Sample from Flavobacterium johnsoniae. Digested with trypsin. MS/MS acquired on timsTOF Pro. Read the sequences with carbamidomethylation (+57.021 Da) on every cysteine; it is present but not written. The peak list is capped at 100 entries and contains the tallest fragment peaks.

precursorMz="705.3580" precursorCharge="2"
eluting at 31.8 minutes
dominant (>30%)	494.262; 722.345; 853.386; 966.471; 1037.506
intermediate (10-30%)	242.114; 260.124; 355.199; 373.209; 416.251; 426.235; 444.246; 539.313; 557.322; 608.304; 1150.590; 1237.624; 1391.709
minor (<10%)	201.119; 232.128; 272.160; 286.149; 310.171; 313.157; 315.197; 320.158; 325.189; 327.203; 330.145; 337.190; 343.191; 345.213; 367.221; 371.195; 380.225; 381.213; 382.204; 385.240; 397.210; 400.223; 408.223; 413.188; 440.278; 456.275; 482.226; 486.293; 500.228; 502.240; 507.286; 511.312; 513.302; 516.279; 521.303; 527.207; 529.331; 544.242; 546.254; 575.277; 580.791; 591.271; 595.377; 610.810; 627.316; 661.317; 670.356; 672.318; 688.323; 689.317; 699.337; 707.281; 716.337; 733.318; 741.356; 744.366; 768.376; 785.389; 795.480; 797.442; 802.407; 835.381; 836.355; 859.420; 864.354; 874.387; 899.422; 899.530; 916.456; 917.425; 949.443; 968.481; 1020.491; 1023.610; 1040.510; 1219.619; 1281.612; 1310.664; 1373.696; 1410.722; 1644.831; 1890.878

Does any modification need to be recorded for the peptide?
No modifications to list.

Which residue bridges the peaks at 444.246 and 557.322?
Peak-to-peak difference 113.076; matches leucine or isoleucine (L/I), residue mass 113.084.

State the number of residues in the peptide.
Length: 13 residues.

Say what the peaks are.
310.17 y2, 397.21 y3, 494.26 y4, 608.30 y5, 722.35 y6, 853.39 y7, 966.47 y8, 1037.51 y9, 1150.59 y10, 1237.62 y11, 260.12 b3, 373.21 b4, 444.25 b5, 557.32 b6, 802.41 b8, 916.46 b9, 591.27 y5-NH3, 835.38 y7-H2O, 836.36 y7-NH3, 949.44 y8-NH3, 1020.49 y9-NH3, 1219.62 y11-H2O, 610.81 y11-NH3 2+, 242.11 b3-H2O, 355.20 b4-H2O, 426.24 b5-H2O, 539.31 b6-H2O, 670.36 b7-H2O, 785.39 b8-NH3, 899.42 b9-NH3, 232.13 a3, 345.21 a4, 416.25 a5, 529.33 a6, 272.16 ASL internal

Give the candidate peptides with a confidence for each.
TASLAIMNNPSYK
Confidence: near certain
Could also be: -

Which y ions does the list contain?
y2, y3, y4, y5, y6, y7, y8, y9, y10 and y11.

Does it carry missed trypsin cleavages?
None were missed.